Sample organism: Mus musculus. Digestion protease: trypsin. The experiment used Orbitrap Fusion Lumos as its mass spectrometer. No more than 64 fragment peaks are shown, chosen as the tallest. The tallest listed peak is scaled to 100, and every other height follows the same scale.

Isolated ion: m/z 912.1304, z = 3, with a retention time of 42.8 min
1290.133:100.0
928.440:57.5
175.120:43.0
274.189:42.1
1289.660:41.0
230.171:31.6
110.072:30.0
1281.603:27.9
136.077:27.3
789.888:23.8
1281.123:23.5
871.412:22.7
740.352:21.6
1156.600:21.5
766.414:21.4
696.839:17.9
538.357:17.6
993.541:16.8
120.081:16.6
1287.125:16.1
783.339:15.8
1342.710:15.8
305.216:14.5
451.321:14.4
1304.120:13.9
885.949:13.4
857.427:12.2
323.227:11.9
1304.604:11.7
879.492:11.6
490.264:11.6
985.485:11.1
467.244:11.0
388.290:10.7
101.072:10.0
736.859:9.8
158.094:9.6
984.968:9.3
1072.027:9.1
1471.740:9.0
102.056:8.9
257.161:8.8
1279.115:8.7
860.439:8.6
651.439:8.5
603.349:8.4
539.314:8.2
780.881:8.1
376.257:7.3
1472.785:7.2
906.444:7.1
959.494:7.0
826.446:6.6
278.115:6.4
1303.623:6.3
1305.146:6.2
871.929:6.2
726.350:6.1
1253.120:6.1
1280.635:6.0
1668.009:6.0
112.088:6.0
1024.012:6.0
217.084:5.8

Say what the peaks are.
y1 175.120; y2 274.189; y4 490.264; y5 603.349; y6 766.414; y7 879.492; y8 993.541; y9 1156.600; y11 1342.710; y12 1471.740; y17²⁺ 1072.027; b9²⁺ 696.839; b10²⁺ 740.352; b11²⁺ 789.888; b12²⁺ 871.412; b13²⁺ 928.440; b14²⁺ 984.968; b19²⁺ 1280.635; y1-NH3 158.094; y2-NH3 257.161; b5-NH3 860.439; b11-H2O²⁺ 780.881; precursor-NH3³⁺ 906.444; int(ES) 217.084; int(YN) 278.115; immonium Q 101.072; immonium E 102.056; immonium R-NH3 112.088; immonium Y 136.077; cleaved tag 305.216

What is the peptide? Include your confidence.
* [TMTpro]-SAEREEQEESVYNLYISEVR | 90%